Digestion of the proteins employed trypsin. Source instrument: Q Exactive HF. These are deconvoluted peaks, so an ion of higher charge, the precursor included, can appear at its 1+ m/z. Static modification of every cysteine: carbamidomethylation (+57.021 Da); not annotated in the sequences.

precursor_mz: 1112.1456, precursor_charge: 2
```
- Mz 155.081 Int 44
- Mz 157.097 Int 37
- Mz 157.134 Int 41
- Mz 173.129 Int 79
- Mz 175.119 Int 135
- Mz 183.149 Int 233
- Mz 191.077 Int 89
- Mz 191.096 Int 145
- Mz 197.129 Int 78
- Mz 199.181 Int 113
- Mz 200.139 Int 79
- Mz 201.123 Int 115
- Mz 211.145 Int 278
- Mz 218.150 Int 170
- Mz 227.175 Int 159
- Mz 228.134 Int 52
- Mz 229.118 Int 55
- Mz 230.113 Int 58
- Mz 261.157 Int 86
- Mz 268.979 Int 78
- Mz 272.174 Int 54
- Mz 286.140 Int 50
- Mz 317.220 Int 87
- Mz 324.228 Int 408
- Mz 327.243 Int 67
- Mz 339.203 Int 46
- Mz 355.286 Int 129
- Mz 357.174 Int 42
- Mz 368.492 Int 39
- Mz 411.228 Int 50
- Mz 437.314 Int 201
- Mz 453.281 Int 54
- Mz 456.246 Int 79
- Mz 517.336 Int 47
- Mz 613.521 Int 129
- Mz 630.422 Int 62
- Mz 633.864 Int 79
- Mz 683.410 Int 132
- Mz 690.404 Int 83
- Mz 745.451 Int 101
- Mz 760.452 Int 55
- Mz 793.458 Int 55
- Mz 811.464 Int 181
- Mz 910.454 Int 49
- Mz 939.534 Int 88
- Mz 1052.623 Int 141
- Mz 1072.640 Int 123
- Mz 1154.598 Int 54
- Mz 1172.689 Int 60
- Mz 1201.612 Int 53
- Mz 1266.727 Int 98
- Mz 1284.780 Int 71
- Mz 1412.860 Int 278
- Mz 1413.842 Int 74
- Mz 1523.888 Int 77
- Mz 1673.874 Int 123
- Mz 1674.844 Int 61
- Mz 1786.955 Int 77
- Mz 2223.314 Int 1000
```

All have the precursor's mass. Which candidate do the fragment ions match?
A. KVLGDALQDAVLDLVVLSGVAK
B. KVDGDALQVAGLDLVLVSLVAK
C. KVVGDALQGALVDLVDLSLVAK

Answer: C

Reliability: strong, 90%
Annotation: 200.139 = y2-H2O; 201.123 = y2-NH3; 211.145 = b2-NH3; 218.150 = y2; 317.220 = y3; 327.243 = b3; 517.336 = y5; 630.422 = y6; 633.864 = b13(2+); 683.410 = b7; 690.404 = b14(2+); 745.451 = y7; 793.458 = b8-H2O; 811.464 = b8; 939.534 = b10; 1052.623 = b11; 1072.640 = y10; 1266.727 = b13; 1284.780 = y12; 1412.860 = y14; 1523.888 = y15-NH3; 2223.314 = precursor